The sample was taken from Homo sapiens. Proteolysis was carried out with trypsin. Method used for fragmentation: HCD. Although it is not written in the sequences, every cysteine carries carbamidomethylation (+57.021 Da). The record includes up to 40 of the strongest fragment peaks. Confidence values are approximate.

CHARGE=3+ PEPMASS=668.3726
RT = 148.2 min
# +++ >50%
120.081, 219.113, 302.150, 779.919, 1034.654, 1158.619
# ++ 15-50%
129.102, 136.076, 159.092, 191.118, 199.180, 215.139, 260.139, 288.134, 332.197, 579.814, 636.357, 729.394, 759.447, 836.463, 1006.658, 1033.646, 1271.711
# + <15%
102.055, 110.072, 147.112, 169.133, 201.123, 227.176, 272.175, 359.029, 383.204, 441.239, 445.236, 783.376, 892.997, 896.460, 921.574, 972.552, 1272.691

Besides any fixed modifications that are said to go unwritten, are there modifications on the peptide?
No, none.

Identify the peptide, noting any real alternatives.
FALITWIGENVSGLQRAK (almost certain)

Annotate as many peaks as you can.
102.055 imm E, 120.081 imm F, 129.102 y1-H2O, 147.112 y1, 159.092 imm W, 191.118 a2, 199.180 int. LI-CO, 201.123 y2-NH3, 215.139 int. IT, 219.113 b2, 227.176 int. LI, 260.139 int. TW-CO, 288.134 int. TW, 332.197 b3, 579.814 y11++, 636.357 y12++, 729.394 y13++, 759.447 y7, 779.919 y14++, 836.463 y15++, 892.997 y16++, 972.552 y9, 1158.619 y11, 1271.711 y12